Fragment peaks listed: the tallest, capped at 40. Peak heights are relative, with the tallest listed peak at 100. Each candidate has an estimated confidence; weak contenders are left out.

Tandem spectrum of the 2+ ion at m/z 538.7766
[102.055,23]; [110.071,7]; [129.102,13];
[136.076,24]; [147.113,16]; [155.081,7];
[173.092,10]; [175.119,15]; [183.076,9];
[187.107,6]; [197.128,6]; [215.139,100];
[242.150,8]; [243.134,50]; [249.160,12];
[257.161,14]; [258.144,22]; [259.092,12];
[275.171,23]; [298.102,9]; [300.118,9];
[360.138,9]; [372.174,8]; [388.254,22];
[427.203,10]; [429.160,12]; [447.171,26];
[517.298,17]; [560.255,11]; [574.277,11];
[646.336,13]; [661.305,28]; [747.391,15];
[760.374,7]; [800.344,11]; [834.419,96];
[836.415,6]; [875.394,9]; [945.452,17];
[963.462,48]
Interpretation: IESTEELQK
Probability: 99%
Close rivals: n/a
Molecular formula: C45H77N11O19 | Mass error: -1.0 ppm | Bonds covered: 8 of 8 | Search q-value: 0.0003 | Precursor neutral mass: 1075.539 Da | Residues whose order the peaks leave open: none
Annotation: 102.055 (E immonium), 129.102 (y1-H2O), 147.113 (y1), 215.139 (a2), 242.150 (internal LQ), 243.134 (b2), 257.161 (y2-H2O), 258.144 (y2-NH3), 259.092 (internal EE), 275.171 (y2), 360.138 (internal TEE), 372.174 (internal EEL), 388.254 (y3), 447.171 (internal ESTE), 517.298 (y4), 560.255 (b5), 646.336 (y5), 747.391 (y6), 834.419 (y7), 945.452 (y8-H2O), 963.462 (y8)
Probably co-isolated: EADVSFHDR, charge 2, m/z 538.24; its peaks: 175.119 (y1), 427.203 (y3), 661.305 (y5), 760.374 (y6), 875.394 (y7)

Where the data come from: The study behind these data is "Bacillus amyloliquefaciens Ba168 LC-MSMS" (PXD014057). Material from Bacillus amyloliquefaciens was analysed. Shotgun proteomic profiling of the secreted proteins of the biocontrol strain Bacillus amyloliquefaciens Ba168 to identify antimicrobial proteins active against apple blue mold (Penicillium expansum). A single culture supernatant protein sample was analysed; no comparative groups. Conditions of this sample: strain: Ba168 (CGMCC 6462); material: culture supernatant proteins; medium: inorganic nitrogen medium (glucose, ammonium sulfate); time: 72 h; extract: ammonium sulfate precipitate, tryptic digest. Cleaved with trypsin. Data acquired on Q Exactive.